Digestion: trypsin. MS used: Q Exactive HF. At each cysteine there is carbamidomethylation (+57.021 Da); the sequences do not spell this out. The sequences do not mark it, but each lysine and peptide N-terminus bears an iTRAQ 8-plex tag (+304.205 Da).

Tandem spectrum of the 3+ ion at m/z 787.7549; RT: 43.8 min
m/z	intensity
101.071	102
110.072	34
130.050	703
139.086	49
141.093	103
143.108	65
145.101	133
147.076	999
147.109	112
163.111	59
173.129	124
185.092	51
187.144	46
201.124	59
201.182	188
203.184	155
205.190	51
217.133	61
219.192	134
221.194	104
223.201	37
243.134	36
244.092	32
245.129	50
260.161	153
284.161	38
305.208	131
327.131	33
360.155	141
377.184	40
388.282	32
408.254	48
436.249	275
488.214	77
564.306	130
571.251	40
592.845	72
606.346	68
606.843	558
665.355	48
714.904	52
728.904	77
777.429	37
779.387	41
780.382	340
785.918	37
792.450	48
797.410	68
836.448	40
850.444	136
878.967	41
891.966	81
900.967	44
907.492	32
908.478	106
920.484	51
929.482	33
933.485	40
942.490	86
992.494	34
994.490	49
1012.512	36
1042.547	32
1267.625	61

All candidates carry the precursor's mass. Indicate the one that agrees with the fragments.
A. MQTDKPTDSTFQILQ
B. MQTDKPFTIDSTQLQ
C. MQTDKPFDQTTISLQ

Choice C (MQTDKPFDQTTISLQ).

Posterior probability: 99%
Labelled peaks:
  147.076 y_1
  130.050 y_1-NH3
  606.843 b_5^2
  780.382 b_4
  436.249 b_1
  260.161 y_2
  360.155 int(PFD)
  850.444 b_9^2
  305.208 tag ion
  564.306 b_2
  173.129 int(IS-CO)
  101.071 imm. Q
  942.490 b_11-H2O^2
  891.966 b_10-H2O^2
  728.904 b_7^2
  488.214 int(PFDQ)
  217.133 int(PF-CO)
  201.124 int(IS)
  245.129 int(PF)
  665.355 b_3
  792.450 int(DKPF)
  408.254 a_1
  900.967 b_10^2
  243.134 y_2-NH3
  244.092 int(DQ)
  1042.547 b_13-H2O^2